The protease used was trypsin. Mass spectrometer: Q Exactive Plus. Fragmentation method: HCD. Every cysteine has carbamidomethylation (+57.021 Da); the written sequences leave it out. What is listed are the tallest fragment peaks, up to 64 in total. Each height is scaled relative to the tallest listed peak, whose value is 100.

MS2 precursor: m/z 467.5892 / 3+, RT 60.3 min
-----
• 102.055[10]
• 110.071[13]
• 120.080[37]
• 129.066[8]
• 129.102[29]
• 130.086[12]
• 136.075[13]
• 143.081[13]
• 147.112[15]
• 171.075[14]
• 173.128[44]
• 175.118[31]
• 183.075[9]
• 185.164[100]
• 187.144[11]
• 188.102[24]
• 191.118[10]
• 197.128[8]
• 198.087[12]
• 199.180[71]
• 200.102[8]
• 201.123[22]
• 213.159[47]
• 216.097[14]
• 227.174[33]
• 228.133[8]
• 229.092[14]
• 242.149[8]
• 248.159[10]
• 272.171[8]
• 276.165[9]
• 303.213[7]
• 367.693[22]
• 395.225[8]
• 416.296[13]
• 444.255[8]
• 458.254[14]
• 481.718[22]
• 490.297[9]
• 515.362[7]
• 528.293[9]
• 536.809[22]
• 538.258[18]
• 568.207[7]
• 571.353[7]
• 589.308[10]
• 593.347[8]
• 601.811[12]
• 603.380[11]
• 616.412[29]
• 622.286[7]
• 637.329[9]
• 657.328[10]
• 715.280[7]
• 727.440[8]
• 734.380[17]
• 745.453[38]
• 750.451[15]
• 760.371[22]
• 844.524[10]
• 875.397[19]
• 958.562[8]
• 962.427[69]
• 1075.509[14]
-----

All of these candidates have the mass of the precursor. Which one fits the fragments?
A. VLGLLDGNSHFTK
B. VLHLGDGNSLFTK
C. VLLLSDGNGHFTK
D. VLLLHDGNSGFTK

Result: C, VLLLSDGNGHFTK.

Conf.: 99%
Interpreted peaks:
110.071 → imm(H)
120.080 → imm(F)
129.102 → y1-H2O
130.086 → y1-NH3
147.112 → y1
185.164 → a2
213.159 → b2
229.092 → internal GNG
248.159 → y2
395.225 → y3
481.718 → y9++
538.258 → y10++
589.308 → y5
760.371 → y7
875.397 → y8
962.427 → y9
1075.509 → y10